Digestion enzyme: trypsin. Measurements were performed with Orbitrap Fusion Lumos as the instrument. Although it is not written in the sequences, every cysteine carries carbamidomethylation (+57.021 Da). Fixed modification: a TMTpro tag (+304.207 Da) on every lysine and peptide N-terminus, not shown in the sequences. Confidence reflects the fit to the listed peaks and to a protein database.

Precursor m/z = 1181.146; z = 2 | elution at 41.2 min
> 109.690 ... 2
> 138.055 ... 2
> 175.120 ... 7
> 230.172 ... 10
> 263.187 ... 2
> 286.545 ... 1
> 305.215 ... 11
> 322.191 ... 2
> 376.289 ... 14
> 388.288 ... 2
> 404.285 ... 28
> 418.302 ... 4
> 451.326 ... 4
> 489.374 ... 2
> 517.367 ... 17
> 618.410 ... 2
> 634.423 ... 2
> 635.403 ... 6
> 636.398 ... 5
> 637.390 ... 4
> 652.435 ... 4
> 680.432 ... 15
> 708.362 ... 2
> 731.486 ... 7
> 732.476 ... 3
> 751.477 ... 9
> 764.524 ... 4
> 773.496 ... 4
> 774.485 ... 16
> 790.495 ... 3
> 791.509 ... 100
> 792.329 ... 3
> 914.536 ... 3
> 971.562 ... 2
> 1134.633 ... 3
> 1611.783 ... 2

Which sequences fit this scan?
#1 VLYAYGYYTGDPSKR (99%)

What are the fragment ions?
175.120 = y1+, 305.215 = whole tag, 376.289 = a1+, 404.285 = b1+, 489.374 = a2+, 517.367 = b2+, 652.435 = a3+, 680.432 = b3+, 751.477 = b4+, 773.496 = y4-H2O+, 774.485 = y4-NH3+, 791.509 = y4+, 914.536 = b5+, 971.562 = b6+, 1134.633 = b7+

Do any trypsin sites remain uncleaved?
1, located after K14.

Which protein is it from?
Glutathione S-transferase 3, mitochondrial (Mgst3, Q9CPU4), residues 98 to 112.

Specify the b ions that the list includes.
b1, b2, b3, b4, b5, b6 and b7.

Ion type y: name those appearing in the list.
y1 and y4.